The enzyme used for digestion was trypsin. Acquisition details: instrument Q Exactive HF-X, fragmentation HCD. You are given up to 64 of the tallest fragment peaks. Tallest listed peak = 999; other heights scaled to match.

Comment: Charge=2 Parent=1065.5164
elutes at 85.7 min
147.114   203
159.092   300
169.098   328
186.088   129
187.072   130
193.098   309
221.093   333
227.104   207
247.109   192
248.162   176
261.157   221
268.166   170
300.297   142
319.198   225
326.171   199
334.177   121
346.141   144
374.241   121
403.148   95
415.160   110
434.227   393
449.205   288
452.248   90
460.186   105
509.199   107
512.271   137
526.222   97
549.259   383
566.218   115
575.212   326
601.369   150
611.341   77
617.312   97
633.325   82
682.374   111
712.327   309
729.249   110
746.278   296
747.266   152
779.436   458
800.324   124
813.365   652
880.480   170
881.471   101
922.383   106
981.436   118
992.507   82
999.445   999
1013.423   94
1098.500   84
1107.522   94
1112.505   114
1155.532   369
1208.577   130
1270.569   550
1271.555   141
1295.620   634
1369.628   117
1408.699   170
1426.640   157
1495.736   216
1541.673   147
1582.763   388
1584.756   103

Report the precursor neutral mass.
Taking the proton mass 1.00728 off the m/z and then multiplying by 2 gives 2129.018 Da.

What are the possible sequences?
GYLDVSSISTDDEFNLINK
Estimated confidence: 0.99
Other candidates: nothing close

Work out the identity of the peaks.
147.114,y1
193.098,a2
221.093,b2
261.157,y2
334.177,b3
374.241,y3
449.205,b4
601.369,y5
992.507,y8
1208.577,y10
1295.620,y11
1408.699,y12
1495.736,y13
1582.763,y14
Looks chimeric with: QYANDNGVDGVWTYDDATK, 2+, precursor 1066.47. Ions: y2 248.162, y3 319.198, y4 434.227, y7 813.365, y8 999.445, y10 1155.532, y11 1270.569, y12 1369.628